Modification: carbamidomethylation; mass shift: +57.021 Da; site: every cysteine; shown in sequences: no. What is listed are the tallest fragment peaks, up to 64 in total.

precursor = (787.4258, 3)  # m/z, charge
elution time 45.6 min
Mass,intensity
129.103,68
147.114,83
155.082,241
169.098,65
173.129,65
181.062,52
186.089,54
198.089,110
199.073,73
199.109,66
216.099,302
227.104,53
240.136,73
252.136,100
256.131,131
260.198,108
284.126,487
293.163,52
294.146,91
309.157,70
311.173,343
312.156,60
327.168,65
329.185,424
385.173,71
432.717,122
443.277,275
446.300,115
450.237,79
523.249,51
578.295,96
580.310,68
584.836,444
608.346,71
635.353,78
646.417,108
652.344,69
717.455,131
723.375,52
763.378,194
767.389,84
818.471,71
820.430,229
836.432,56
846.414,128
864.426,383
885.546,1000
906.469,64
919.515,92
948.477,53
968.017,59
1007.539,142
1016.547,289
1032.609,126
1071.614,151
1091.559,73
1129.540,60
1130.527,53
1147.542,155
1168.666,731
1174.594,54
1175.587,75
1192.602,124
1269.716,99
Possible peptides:
#1 QSLPPGPTQGQTPGEPAASLSVLK - confident
PTMs: none; Chemical formula: C103H170N28O35; Monoisotopic mass: 2359.2383 Da; Precursor error: +7.3 ppm; Matched intensity: 75%; Backbone bonds with an ion: 14 of 23; Protein: Ribonuclease P protein subunit p25 (RPP25, Q9BUL9); Residues: 107-130; Protein's organism: Homo sapiens; Stretches of unproven order: Q1-S2, P5-G6, P7-Q9, G10-Q11, G14-E15, P16-A17, S19-L20, S21-V22
Marked peaks:
mz,ion
129.103,y1-H2O+
147.114,y1+
155.082,int(PG)
169.098,int(PA)
186.089,int(QG)
198.089,b2-H2O+
199.073,b2-NH3+
199.109,int(PT)
216.099,b2+
227.104,int(EP)
240.136,int(PAA)
252.136,int(PPG)
256.131,int(GPT)
260.198,y2+
284.126,int(PGE)
309.157,int(PTQ-H2O)
311.173,b3-H2O+
312.156,b3-NH3+
327.168,int(PTQ)
329.185,b3+
385.173,int(TPGE)
443.277,y9++
446.300,y4+
450.237,int(PPGPT)
578.295,int(PPGPTQ)
580.310,b6+
584.836,y12++
646.417,y6+
717.455,y7+
885.546,y9+
906.469,b9+
968.017,y20++
1007.539,y21-H2O++
1016.547,y21++
1071.614,y11+
1091.559,b11+
1168.666,y12+
1174.594,b12-H2O+
1175.587,b12-NH3+
1192.602,b12+
1269.716,y13+

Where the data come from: organism=Homo sapiens. Fragmentation was done with HCD.